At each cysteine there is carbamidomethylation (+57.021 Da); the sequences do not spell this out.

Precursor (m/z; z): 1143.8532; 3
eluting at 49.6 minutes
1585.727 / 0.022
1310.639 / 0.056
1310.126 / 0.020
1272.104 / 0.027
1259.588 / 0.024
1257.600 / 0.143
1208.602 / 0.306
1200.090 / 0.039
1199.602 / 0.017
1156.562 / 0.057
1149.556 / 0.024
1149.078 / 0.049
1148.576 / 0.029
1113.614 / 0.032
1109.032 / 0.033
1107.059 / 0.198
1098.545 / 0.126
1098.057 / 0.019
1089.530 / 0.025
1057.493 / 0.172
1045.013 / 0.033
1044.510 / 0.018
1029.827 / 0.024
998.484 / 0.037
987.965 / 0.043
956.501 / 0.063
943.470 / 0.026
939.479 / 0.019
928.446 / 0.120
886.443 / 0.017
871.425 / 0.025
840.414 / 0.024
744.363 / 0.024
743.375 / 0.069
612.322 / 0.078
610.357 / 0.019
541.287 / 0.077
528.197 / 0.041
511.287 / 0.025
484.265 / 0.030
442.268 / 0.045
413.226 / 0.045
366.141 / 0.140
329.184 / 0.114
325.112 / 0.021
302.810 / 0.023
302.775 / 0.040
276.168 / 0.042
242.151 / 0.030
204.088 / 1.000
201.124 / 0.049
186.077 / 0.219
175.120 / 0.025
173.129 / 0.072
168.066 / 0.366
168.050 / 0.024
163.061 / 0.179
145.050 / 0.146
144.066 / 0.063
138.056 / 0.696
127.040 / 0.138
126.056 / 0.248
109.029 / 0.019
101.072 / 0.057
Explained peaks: {"imm(Q)": 101.072, "HexNAc fragment": 138.056, "HexNAc fragment": 144.066, "HexNAc-2H2O": 168.066, "a2": 173.129, "y1": 175.120, "HexNAc-H2O": 186.077, "b2": 201.124, "HexNAc": 204.088, "int LQ": 242.151, "y2": 276.168, "b3": 329.184, "HexHexNAc": 366.141, "y3": 413.226, "b4": 442.268, "y4": 484.265, "b5-H2O": 511.287, "Hex2HexNAc": 528.197, "y5": 541.287, "b6-H2O": 610.357, "y6": 612.322, "b8-NH3": 840.414, "y8": 871.425, "y9": 928.446, "b9-NH3": 939.479, "b9": 956.501, "y19-NH3^2": 998.484, "y10": 1057.493, "Y0^2": 1107.059, "y11": 1156.562, "Y1^2": 1208.602, "y12": 1257.600, "Y2^2": 1310.126, "Y2^2 M+1": 1310.639}
Proposed peptide: SLQLSVDNVTVEGQMAGAHTR plus an N-glycan near 1216 Da; its composition is open
Assignment confidence: probable, 90%

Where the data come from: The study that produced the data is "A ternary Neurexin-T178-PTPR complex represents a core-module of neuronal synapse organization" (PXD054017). The study's record names Mus musculus and Rattus norvegicus. For digestion, trypsin was used. Fragmentation = HCD.